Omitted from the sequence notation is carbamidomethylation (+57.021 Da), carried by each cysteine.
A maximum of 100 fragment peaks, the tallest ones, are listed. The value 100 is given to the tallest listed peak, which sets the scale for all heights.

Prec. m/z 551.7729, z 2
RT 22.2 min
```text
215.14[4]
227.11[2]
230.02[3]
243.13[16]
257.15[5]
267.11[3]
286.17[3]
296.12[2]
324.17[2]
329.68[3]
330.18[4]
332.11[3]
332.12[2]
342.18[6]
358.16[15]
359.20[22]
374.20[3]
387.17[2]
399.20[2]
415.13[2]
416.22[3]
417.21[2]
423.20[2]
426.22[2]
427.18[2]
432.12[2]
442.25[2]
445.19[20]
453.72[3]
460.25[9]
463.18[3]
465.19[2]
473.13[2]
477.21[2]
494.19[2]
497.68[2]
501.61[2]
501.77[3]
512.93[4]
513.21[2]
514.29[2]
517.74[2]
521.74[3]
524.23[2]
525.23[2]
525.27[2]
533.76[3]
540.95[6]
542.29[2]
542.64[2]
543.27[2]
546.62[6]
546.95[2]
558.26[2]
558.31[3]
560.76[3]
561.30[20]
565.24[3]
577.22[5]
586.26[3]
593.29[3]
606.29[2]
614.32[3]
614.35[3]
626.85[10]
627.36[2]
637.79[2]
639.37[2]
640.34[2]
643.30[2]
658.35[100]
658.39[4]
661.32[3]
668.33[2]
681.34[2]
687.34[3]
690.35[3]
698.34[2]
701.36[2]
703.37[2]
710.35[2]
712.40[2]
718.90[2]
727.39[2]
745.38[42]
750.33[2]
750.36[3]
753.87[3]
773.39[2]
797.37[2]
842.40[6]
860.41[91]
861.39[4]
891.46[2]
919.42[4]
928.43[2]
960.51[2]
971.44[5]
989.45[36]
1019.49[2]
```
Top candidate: IEDSPTTPSR (0.99)
Formula: C45H75N13O19; Source protein: Thioredoxin (CCNA_03653, A0A0H3CDN9); Protein's organism: Caulobacter vibrioides; Observed mass: 1101.531 Da; Order not fixed by the main ion series: P8-S9
Peaks accounted for:
y6: 658.35
y8: 860.41
y7: 745.38
y9: 989.45
y3: 359.20
y5: 561.30
b4: 445.19
b2: 243.13
b3: 358.16
y4: 460.25
y8-H2O: 842.40
y3-NH3: 342.18
y9-H2O: 971.44
a2: 215.14
y6 2+: 329.68
int. EDS: 332.11
b4-H2O: 427.18
b6: 643.30
b9: 928.43
y7-H2O: 727.39
b5-H2O: 524.23
y6-H2O: 640.34

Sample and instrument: Taxon: Caulobacter vibrioides NA1000. Recorded for this sample: strain: NA1000; material: whole cells. Protease: trypsin. Mass spectrometer: timsTOF Pro.